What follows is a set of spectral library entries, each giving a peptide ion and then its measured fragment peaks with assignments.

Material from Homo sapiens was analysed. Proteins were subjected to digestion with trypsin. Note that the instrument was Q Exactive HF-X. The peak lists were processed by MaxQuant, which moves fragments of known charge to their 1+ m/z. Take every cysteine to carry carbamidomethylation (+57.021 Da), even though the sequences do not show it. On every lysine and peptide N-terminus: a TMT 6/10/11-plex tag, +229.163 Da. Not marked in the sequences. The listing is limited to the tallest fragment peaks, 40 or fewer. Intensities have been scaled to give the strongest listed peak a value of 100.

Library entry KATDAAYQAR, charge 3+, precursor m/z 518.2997
[
101.071	9.5 "Imm-Q"
110.072	20.3
112.087	8.8 "Imm-R-NH3"
116.071	5.7
136.076	30.1 "Imm-Y"
158.093	12.4 "y1-NH3"
159.077	5.4
175.119	40.9 "y1"
230.171	44.5 "whole tag"
246.157	5.9 "y2"
559.435	11.6 "a1"
586.341	5.4
587.430	8.2 "b1"
608.317	6.3 "y5"
630.472	7.0 "a2"
679.354	32.6 "y6"
697.884	7.1
698.386	63.2
699.890	27.4
715.386	6.0
717.416	5.5
794.382	5.5 "y7"
802.557	5.4
874.542	58.4 "b4"
895.428	5.7 "y8"
945.579	34.5 "b5"
966.466	10.1 "y9"
988.622	13.9 "a6"
1016.617	62.5 "b6"
1151.686	6.3 "a7"
1179.680	16.9 "b7"
1196.708	7.6
1238.634	13.4
1242.655	9.4
1244.649	6.3
1307.739	7.7 "b8"
1323.724	6.7
1377.744	6.1
1380.749	5.4
1552.889	100.0 "p"
]
Assignment confidence: confident, 99%

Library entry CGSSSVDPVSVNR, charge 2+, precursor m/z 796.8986
[
112.087	2.2 "Imm-R-NH3"
158.093	2.4 "y1-NH3"
169.134	3.5 "internal-PV-CO"
173.150	2.3
175.119	15.4 "y1"
187.108	2.3 "internal-SV"
197.129	2.7 "internal-PV"
230.171	21.9 "whole tag"
255.110	2.6
266.151	4.3 "internal-PVS-H2O"
272.136	9.1 "y2-NH3"
284.161	5.3 "internal-PVS"
289.163	2.6 "y2"
362.207	7.7 "a1"
390.202	10.1 "b1"
430.251	3.1
447.224	3.2 "b2"
458.237	2.3 "y4-NH3"
475.263	2.7 "y4"
506.260	2.2 "a3"
534.256	4.8 "b3"
621.288	4.2 "b4"
653.375	2.9 "y6-H2O"
654.358	7.0 "y6-NH3"
671.386	100.0 "y6"
680.325	2.2 "a5"
690.309	2.2 "b5-H2O"
708.320	8.6 "b5"
779.394	3.1 "a6"
807.389	5.8 "b6"
850.432	2.5
922.417	51.5 "b7"
1019.469	3.0 "b8"
1033.564	2.4
1203.602	4.0 "y12"
1434.662	5.1
1436.669	11.0
1463.812	4.6
1574.780	3.9
1592.793	40.9 "p"
]
Assignment confidence: confident, 99%

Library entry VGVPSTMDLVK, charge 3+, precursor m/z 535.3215
[
102.055	2.7
104.053	18.8 "Imm-M"
110.072	6.7
120.081	4.1
136.076	3.0
157.098	5.2 "internal-GV"
167.082	5.0
185.165	2.6
201.124	7.6 "internal-DL-CO"
205.101	3.4 "internal-TM-CO"
214.351	2.8
229.119	2.8 "internal-DL"
230.171	33.0 "whole tag"
233.096	2.4 "internal-TM"
247.076	5.0 "internal-MD"
248.182	2.8
250.120	3.7
268.130	4.3
301.245	4.7 "a1"
329.240	9.1 "b1"
348.123	4.5 "internal-TMD"
376.277	87.9 "y1"
386.261	37.9 "b2"
457.335	31.8 "a3"
475.346	66.4 "y2"
485.330	100.0 "b3"
532.209	6.3 "internal-PSTMD"
582.384	2.7 "b4"
588.430	17.2 "y3"
641.421	3.6 "a5"
651.405	17.2 "b5-H2O"
669.416	13.5 "b5"
703.458	18.8 "y4"
734.442	2.5
742.468	6.1 "a6"
752.453	12.5 "b6-H2O"
770.464	14.4 "b6"
790.487	3.2
1016.532	17.2 "b8"
1070.606	6.0
]
Assignment confidence: confident, 99%